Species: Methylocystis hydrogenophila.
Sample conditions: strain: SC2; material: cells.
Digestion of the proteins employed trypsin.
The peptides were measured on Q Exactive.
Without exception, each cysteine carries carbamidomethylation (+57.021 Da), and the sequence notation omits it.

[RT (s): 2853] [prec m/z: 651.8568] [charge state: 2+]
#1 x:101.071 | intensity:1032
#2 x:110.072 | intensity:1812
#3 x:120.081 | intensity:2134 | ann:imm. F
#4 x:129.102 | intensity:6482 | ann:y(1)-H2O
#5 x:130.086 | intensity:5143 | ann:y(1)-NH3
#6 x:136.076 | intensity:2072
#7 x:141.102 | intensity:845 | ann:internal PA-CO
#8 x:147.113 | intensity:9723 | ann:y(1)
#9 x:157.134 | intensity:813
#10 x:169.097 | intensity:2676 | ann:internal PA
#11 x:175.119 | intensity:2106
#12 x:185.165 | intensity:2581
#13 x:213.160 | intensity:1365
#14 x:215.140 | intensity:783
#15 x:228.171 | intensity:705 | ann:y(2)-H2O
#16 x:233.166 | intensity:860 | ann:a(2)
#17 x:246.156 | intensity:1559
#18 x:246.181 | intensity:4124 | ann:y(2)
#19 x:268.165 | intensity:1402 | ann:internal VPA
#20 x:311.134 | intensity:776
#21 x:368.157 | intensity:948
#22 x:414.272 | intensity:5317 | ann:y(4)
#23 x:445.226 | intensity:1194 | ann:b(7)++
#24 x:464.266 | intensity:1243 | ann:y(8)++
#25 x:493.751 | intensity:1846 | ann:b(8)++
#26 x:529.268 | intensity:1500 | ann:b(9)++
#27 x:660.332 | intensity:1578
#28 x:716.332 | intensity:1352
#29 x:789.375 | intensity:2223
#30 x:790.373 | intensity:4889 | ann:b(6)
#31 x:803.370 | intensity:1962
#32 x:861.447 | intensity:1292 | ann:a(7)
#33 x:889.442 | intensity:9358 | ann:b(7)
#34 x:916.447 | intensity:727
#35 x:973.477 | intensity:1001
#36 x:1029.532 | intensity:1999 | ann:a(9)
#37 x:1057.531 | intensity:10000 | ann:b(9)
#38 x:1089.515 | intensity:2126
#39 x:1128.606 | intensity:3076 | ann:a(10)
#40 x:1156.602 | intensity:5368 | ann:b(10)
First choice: LFDREEVPAVK
Confidence in the match: high
Runners-up: none close
Modifications: none | Order not shown by the fragments: L1-D3, R4-E6